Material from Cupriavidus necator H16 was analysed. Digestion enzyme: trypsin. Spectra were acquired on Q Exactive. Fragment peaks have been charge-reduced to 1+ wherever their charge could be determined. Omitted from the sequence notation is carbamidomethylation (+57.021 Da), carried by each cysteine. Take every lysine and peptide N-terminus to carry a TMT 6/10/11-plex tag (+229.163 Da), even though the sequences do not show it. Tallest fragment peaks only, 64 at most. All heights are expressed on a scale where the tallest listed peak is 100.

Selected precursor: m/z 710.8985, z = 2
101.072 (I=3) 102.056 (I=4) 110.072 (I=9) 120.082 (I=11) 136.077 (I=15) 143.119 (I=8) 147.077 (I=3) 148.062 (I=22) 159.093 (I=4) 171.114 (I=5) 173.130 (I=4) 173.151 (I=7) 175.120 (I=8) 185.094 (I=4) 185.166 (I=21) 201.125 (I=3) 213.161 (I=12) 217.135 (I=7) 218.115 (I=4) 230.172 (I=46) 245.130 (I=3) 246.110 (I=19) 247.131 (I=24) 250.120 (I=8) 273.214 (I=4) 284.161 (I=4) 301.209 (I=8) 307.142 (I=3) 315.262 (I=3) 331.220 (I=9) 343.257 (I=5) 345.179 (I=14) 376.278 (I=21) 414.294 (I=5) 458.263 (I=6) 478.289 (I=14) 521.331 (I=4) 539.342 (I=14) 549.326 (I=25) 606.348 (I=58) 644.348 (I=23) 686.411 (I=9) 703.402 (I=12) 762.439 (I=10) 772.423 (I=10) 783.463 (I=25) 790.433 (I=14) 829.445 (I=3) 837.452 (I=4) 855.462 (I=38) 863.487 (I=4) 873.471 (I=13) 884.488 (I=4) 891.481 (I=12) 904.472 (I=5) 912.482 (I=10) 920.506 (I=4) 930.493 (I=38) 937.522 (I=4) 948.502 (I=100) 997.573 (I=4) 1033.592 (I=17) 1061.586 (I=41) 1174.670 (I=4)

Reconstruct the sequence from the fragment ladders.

Precursor m/z 710.8985 at 2+ works out to 1419.782 Da neutral mass.

With a proton (1.007) as the starting point, the b ladder from the N-terminus reads:
b1 331.220: +330.213 = T with the terminal +229.16
b2 478.289: +147.069 = F
b3 549.326: +71.037 = A
b4 606.348: +57.022 = G
b5 703.402: +97.054 = P
b6 790.433: +87.031 = S
b7 891.481: +101.048 = T
b8 948.502: +57.021 = G
b9 1061.586: +113.084 = L/I
b10 1174.670: +113.084 = L/I
Step from the final b ion to the whole peptide (MH+ - H2O): 228.11 = a mass that would fit D + L/I, or E + V, or M + P

Putting the steps together: TFAGPSTGLL(228.11 Da). This is not a full sequence. I and L are not distinguished.

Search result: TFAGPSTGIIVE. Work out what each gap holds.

Gap 228.11 -> VE (228.111)
Total: 1419.781 Da calculated, 1419.782 Da from the precursor.

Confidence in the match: 0.99
Fragment matches: y1 at 148.062, y2 at 247.131, b1 at 331.220, b2 at 478.289, b3 at 549.326, b4 at 606.348, b5 at 703.402, b6 at 790.433, b7 at 891.481, b8 at 948.502, b9 at 1061.586, b10 at 1174.670, b6-H2O at 772.423, b7-H2O at 873.471, b8-H2O at 930.493, a3 at 521.331, a6 at 762.439, a7 at 863.487, a8 at 920.506, a9 at 1033.592, internal GI-CO at 143.119, internal GI at 171.114, internal PS at 185.094, internal IV-CO at 185.166, internal IV at 213.161, internal STG at 246.110, E immonium at 102.056, F immonium at 120.082, intact tag at 230.172